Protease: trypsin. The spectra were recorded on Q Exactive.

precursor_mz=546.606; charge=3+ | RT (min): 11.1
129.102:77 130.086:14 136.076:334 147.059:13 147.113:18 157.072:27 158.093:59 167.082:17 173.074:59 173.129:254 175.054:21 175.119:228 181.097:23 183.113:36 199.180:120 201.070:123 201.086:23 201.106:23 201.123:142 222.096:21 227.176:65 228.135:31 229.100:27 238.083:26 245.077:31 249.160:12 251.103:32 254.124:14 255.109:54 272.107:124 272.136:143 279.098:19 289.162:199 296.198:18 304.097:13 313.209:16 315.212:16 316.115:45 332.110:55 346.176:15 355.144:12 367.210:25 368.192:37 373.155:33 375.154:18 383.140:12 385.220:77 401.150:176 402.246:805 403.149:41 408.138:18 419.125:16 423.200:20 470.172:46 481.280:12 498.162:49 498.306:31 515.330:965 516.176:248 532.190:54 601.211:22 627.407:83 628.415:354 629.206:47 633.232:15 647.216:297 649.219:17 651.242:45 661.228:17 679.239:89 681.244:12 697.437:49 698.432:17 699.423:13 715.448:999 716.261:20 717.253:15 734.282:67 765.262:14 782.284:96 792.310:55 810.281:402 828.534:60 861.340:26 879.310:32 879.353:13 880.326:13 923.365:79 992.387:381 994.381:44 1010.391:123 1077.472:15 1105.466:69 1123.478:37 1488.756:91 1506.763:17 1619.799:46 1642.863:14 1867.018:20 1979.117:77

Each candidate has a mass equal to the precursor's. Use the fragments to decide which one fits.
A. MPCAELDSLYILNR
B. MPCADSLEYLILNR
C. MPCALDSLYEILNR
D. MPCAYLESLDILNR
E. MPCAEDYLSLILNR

Answer: E, MPCAEDYLSLILNR.

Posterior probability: 0.99
Fragment matches: 175.119 (y1); 289.162 (y2); 402.246 (y3); 515.330 (y4); 628.415 (y5); 715.448 (y6); 828.534 (y7); 1506.763 (y13); 229.100 (b2); 332.110 (b3); 403.149 (b4); 532.190 (b5); 647.216 (b6); 810.281 (b7); 923.365 (b8); 1010.391 (b9); 1123.478 (b10); 158.093 (y1-NH3); 272.136 (y2-NH3); 385.220 (y3-NH3); 498.306 (y4-NH3); 697.437 (y6-H2O); 1488.756 (y13-H2O); 629.206 (b6-H2O); 992.387 (b9-H2O); 1105.466 (b10-H2O); 201.106 (a2); 375.154 (a4); 782.284 (a7); 147.059 (internal CA-CO); 173.074 (internal PC-CO); 173.129 (internal LS-CO); 175.054 (internal CA); 183.113 (internal LS-H2O); 199.180 (internal LI-CO); 201.070 (internal PC); 201.086 (internal AE); 201.123 (internal LS); 227.176 (internal LI); 228.135 (internal LN); 245.077 (internal ED); 251.103 (internal DY-CO); 272.107 (internal PCA); 279.098 (internal DY); 304.097 (internal CAE); 316.115 (internal AED); 401.150 (internal PCAE); 408.138 (internal EDY); 419.125 (internal CAED); 516.176 (internal PCAED); 679.239 (internal PCAEDY); 136.076 (immonium Y)